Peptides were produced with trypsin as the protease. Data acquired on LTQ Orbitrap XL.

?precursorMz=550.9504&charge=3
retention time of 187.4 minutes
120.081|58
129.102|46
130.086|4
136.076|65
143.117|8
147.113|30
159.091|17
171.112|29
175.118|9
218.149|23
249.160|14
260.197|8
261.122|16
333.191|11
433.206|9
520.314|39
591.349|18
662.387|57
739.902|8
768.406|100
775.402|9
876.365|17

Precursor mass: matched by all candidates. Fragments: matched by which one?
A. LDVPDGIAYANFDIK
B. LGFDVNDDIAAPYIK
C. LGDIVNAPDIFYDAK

B = LGFDVNDDIAAPYIK. b and y ions matched to peaks: 2 for A, 8 for B and 3 for C.

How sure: 99%
Fragment annotation: F immonium = 120.081, y_1-H2O = 129.102, y_1-NH3 = 130.086, Y immonium = 136.076, a_2 = 143.117, y_1 = 147.113, b_2 = 171.112, y_2 = 260.197, internal PY = 261.122, b_4 = 433.206, y_4 = 520.314, y_5 = 591.349, y_6 = 662.387, b_8 = 876.365